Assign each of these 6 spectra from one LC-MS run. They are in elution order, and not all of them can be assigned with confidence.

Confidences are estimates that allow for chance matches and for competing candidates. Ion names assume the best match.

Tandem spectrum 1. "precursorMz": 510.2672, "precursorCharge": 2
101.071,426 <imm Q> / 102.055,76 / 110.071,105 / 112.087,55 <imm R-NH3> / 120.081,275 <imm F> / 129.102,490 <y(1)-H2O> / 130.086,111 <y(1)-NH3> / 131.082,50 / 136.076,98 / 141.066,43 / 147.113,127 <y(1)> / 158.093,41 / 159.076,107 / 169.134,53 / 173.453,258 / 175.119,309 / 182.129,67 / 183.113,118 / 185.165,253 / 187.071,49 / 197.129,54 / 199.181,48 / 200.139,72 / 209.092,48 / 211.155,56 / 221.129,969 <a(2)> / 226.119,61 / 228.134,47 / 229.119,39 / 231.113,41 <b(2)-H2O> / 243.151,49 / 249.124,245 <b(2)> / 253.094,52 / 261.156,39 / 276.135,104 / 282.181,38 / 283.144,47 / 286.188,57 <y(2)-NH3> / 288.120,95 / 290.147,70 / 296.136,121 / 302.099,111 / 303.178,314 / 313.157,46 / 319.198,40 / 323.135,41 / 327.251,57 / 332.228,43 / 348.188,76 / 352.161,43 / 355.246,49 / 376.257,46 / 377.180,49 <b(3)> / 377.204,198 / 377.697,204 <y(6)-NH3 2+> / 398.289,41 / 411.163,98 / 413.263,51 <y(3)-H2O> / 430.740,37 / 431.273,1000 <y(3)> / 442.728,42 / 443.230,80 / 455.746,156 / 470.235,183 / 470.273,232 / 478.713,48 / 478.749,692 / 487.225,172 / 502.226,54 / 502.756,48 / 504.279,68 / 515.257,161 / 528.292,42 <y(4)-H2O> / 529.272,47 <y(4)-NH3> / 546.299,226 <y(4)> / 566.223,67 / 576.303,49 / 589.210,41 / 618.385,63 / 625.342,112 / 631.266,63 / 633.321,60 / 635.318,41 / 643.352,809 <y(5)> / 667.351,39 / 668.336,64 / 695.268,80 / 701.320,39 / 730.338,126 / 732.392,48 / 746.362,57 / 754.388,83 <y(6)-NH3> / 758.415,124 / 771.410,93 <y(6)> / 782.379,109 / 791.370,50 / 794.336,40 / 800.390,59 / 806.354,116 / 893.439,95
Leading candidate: TFQPN(+0.98)QRK
Posterior probability: 0.99

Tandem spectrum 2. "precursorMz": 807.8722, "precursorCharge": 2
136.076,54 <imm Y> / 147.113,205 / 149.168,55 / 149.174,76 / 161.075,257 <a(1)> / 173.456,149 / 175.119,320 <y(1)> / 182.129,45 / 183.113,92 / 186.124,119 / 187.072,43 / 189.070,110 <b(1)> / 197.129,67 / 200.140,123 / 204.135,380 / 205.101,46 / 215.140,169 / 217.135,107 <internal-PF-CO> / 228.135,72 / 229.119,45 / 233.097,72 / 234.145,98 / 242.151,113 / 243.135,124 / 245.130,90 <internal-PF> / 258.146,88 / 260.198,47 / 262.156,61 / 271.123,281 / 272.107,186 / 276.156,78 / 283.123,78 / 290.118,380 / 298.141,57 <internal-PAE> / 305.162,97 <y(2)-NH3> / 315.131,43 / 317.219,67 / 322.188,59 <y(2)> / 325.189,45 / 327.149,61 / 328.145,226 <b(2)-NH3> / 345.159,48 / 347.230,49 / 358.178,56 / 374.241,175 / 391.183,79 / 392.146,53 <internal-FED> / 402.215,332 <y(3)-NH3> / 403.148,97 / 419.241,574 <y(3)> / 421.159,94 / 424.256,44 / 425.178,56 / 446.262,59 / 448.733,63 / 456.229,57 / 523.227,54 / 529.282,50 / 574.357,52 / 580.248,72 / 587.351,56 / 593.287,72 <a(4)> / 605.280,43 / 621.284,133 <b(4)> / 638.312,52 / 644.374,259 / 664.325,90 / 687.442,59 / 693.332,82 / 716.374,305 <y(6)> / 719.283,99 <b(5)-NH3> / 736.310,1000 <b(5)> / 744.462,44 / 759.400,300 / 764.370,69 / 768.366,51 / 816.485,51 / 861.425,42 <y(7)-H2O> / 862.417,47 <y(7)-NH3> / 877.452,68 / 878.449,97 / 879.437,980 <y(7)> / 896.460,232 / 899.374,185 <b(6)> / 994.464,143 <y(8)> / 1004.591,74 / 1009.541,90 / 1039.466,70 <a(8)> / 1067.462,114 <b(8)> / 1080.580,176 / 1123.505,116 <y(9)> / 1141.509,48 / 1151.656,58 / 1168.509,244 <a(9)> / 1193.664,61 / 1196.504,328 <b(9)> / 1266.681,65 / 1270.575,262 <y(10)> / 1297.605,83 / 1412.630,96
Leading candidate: (+57.02)-MRFEDYPAEPFR
Posterior probability: 0.80
Other possibilities: M(+57.02)RFEDYPAEPFR, probability 0.05
Same sequence; the site is what is uncertain.

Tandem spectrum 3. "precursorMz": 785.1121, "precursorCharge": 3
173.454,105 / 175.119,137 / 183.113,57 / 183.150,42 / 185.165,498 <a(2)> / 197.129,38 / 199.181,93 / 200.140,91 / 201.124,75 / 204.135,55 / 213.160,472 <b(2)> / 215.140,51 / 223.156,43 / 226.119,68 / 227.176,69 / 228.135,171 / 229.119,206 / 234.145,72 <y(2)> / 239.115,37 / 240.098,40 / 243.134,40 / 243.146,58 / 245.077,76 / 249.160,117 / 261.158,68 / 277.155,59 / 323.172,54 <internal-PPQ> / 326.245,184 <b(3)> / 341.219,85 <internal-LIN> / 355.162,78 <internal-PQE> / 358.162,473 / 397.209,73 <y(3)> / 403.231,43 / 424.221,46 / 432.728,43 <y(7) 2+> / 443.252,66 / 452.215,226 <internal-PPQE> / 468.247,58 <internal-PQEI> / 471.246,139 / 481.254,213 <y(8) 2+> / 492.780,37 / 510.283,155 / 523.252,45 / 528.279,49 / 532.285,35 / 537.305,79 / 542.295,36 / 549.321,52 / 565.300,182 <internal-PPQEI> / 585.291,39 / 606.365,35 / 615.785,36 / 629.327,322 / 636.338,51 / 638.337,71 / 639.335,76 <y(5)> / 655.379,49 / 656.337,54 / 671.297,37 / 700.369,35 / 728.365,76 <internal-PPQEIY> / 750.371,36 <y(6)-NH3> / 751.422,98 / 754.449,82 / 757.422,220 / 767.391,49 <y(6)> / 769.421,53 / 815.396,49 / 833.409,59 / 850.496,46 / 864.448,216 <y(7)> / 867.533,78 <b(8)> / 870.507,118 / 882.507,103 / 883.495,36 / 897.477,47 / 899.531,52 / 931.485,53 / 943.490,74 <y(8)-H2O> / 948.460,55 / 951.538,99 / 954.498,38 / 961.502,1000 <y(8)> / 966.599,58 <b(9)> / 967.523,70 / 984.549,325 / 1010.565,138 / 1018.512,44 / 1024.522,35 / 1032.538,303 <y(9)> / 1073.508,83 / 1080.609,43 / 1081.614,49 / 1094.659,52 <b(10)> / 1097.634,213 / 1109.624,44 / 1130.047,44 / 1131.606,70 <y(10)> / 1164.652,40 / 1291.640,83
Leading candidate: IVLINKGEVQQVAPPQEIYSK
Posterior probability: 0.99

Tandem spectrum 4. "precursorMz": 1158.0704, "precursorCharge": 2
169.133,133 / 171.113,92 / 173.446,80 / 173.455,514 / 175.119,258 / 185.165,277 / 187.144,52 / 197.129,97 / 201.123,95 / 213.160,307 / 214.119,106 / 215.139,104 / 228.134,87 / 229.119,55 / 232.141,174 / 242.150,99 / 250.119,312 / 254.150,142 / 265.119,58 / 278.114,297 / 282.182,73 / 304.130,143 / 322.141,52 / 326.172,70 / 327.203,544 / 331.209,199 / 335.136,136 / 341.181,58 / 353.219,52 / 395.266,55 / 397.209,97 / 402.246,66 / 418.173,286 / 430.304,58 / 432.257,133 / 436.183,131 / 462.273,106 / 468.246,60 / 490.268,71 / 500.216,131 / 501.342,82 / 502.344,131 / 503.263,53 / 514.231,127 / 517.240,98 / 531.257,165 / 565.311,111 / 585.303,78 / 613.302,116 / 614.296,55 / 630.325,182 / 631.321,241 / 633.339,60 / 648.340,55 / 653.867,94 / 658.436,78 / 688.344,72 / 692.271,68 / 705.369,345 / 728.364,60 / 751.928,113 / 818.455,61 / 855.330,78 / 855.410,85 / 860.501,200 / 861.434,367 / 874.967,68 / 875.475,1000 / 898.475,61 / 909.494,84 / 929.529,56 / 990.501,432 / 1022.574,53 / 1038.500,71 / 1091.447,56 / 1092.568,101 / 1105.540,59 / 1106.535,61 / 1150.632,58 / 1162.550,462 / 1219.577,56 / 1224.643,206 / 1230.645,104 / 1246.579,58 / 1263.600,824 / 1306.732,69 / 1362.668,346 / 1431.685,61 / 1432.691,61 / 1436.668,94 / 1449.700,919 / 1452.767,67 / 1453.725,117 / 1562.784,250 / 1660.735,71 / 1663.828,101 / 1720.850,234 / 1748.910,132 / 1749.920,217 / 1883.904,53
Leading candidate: no reliable match

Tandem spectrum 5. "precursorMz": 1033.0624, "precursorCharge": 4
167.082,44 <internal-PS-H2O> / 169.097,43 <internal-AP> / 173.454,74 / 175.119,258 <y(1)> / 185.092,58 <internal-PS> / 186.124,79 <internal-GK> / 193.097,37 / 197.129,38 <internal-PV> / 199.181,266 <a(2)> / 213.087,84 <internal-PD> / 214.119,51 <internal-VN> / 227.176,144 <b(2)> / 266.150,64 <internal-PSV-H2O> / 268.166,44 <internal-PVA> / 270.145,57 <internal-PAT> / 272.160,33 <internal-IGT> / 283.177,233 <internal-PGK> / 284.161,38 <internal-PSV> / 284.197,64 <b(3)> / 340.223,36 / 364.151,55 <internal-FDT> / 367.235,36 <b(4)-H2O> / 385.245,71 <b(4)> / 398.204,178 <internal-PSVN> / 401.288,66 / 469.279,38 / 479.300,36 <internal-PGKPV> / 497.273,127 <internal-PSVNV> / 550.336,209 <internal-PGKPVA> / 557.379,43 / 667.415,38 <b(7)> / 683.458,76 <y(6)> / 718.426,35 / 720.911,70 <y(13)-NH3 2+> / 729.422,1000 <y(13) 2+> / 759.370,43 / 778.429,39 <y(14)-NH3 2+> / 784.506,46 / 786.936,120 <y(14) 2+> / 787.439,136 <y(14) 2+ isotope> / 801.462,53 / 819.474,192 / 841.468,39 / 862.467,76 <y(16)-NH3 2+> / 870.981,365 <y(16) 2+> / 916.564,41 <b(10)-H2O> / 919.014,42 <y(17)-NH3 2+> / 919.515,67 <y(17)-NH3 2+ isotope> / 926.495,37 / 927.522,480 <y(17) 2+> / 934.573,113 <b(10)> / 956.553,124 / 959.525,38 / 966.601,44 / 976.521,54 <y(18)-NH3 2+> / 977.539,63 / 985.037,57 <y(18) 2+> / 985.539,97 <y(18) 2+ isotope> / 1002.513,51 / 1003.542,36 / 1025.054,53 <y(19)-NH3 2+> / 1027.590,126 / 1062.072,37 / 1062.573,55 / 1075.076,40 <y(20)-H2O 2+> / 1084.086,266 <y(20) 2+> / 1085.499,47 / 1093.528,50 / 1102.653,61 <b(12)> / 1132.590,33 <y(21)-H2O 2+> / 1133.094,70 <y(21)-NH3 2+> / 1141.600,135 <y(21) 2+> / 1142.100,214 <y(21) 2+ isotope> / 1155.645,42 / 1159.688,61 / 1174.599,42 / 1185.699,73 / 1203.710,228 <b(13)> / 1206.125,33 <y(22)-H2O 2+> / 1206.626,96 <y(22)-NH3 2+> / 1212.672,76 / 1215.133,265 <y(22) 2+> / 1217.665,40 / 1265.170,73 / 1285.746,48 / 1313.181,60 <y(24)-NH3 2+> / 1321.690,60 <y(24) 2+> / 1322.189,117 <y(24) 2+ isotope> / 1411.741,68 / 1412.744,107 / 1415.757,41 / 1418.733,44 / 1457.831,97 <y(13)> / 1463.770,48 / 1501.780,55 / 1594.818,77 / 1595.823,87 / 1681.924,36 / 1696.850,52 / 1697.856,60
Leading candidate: LIGTPGKPVAPATPSVNVFDTPDIPAN(+0.98)GQSFAQRPIIGKR with an M+1 precursor
Posterior probability: 0.90

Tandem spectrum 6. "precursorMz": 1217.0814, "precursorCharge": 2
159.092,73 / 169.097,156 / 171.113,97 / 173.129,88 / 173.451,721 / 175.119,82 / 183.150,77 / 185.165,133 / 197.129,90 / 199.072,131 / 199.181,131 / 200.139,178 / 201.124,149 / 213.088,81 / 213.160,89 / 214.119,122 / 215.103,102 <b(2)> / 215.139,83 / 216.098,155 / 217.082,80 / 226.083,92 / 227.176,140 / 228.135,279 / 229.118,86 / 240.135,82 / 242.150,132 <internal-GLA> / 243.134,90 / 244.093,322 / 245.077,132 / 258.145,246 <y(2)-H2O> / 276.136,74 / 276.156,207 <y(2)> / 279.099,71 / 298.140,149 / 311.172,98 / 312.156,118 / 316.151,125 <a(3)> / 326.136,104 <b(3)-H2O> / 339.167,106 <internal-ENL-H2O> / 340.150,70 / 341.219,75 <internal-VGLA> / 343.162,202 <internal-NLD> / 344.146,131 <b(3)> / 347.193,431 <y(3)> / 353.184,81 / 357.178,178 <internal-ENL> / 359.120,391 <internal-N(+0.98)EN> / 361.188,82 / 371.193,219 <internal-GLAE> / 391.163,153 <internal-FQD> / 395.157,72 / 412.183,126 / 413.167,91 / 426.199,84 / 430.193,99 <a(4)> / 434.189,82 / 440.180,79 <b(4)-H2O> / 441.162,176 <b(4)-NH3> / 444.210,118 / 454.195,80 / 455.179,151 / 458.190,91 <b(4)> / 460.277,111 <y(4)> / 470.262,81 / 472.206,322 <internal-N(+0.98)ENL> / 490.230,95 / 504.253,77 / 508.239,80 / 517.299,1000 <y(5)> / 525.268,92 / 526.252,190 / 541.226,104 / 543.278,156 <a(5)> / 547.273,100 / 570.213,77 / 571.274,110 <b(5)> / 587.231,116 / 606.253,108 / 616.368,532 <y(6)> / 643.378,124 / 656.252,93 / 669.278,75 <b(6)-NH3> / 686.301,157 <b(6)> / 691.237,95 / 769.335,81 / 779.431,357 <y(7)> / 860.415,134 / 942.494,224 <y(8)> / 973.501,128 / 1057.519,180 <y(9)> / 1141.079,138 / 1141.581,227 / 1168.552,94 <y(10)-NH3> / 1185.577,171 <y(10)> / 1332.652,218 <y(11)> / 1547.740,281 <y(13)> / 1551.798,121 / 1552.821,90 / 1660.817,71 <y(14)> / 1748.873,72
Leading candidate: VN(+0.98)ENLDSISQFQDYYVGLAEK
Posterior probability: 0.55
Other possibilities: VNEN(+0.98)LDSISQFQDYYVGLAEK, probability 0.40
Same sequence; the site is what is uncertain.

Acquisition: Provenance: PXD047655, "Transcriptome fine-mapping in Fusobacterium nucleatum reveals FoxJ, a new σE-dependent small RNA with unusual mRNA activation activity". This one is from Fusobacterium nucleatum subsp. nucleatum ATCC 23726. Conditions of this sample: strain: ATCC 23726; material: cells; genome: NZ_CP028109.1. Digestion enzyme: trypsin. Spectra from Orbitrap Fusion, fragmentation method HCD.